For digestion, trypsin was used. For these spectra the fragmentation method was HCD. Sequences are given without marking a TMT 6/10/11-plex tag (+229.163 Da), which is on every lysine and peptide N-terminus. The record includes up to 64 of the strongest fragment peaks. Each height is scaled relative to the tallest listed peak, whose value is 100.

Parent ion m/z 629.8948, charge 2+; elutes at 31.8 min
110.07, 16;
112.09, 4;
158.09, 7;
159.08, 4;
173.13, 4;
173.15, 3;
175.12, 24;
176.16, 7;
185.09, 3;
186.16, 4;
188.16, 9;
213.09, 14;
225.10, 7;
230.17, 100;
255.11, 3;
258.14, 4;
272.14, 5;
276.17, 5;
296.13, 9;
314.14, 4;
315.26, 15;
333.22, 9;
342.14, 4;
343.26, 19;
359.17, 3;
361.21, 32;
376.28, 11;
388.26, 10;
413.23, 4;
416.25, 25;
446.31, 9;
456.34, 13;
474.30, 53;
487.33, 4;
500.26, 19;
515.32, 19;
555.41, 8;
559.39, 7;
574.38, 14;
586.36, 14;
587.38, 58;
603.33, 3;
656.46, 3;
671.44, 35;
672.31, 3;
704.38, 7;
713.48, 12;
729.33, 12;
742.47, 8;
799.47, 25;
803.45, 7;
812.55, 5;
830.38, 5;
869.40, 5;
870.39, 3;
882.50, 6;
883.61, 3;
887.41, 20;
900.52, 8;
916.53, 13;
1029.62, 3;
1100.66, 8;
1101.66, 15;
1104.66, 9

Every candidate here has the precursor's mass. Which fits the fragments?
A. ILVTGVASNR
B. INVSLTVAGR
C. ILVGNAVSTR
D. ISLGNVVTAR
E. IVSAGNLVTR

The answer is ILVTGVASNR, option A.

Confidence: 0.99
Marked peaks:
112.09: imm R-NH3
158.09: y1-NH3
175.12: y1
230.17: tag ion
272.14: y2-NH3
315.26: a1
343.26: b1
359.17: y3-NH3
456.34: b2
555.41: b3
603.33: y6
656.46: b4
704.38: y7
713.48: b5
803.45: y8
812.55: b6
916.53: y9
Apparently also in the isolation window: MLLPDTVGTGGDSHTR (3+), giving y2 276.17, y3 413.23, b2 474.30, y4 500.26, b3 587.38, y6 672.31, y7 729.33, b5 799.47, y8 830.38, y9 887.41, b6 900.52